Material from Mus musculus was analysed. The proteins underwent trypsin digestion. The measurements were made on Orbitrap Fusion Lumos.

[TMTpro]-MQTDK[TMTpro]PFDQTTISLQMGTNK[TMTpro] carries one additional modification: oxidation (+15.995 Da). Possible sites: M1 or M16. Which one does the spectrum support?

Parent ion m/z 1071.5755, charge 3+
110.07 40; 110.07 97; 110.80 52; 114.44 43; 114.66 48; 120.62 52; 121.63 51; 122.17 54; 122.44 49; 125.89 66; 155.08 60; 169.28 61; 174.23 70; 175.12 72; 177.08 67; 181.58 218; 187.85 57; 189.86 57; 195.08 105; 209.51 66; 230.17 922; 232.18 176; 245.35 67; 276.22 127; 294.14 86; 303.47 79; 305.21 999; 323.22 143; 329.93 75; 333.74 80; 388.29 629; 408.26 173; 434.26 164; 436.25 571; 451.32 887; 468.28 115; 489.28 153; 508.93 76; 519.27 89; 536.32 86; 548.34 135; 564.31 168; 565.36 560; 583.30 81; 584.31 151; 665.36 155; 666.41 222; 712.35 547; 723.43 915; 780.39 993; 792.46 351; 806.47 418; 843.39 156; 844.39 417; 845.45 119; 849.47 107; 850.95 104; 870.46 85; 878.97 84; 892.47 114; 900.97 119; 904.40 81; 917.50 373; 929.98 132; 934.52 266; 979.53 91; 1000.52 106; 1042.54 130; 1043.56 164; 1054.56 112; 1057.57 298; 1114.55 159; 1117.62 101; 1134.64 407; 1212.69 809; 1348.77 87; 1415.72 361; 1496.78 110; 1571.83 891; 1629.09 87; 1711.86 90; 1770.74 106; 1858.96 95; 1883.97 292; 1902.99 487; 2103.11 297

The modification is placed on M16, which gives [TMTpro]-MQTDK[TMTpro]PFDQTTISLQM[Oxidation]GTNK[TMTpro]. Judged by b(4) at 780.39, b(5) at 1212.69 and b(8) at 1571.83, the fit is to M16 and not to M1.

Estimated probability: 99%
Explained peaks: 305.21 [whole tag], 408.26 [a(1)], 436.25 [b(1)], 451.32 [y(1)], 536.32 [a(2)], 548.34 [y(2)-17], 564.31 [b(2)], 565.36 [y(2)], 665.36 [b(3)], 666.41 [y(3)], 723.43 [y(4)], 780.39 [b(4)], 792.46 [int(DK[TMTpro]PF)], 806.47 [y(5)-64], 870.46 [y(5)], 900.97 [b(10)^2], 934.52 [y(6)-64], 1042.54 [b(13)-18^2], 1134.64 [y(8)-64], 1212.69 [b(5)], 1348.77 [y(10)-64], 1496.78 [y(11)-17], 1571.83 [b(8)], 1883.97 [b(11)-18]